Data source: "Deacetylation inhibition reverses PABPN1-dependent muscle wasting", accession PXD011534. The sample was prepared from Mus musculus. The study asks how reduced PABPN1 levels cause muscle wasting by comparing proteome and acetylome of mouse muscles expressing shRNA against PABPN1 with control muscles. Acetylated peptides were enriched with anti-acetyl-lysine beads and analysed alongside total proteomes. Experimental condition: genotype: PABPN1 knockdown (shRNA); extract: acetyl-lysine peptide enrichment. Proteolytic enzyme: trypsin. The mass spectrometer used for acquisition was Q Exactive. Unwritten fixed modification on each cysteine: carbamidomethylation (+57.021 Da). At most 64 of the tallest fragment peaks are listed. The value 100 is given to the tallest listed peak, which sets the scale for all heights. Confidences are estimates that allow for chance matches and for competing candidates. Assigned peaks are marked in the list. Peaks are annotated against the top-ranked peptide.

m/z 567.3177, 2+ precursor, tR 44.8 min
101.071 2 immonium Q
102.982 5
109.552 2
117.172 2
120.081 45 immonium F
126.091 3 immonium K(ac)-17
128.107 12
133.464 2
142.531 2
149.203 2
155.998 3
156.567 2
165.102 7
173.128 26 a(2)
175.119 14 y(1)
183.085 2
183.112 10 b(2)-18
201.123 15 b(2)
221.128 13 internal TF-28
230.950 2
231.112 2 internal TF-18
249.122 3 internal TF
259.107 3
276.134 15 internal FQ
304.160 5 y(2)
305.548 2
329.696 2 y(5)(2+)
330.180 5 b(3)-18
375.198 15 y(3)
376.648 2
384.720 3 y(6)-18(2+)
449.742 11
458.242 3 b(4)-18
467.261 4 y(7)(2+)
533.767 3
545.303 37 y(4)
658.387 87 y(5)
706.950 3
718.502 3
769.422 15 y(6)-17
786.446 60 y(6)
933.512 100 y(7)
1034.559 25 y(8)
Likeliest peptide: VTFQLK[+42.0106]AER
Est. probability: 99%
Modifications: acetylation on K6
Chemical formula: C51H84N14O15
Calculated mass: 1132.6241 Da
Precursor error: -2.8 ppm
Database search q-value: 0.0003
Measured neutral mass: 1132.621 Da
Order not shown by the fragments: none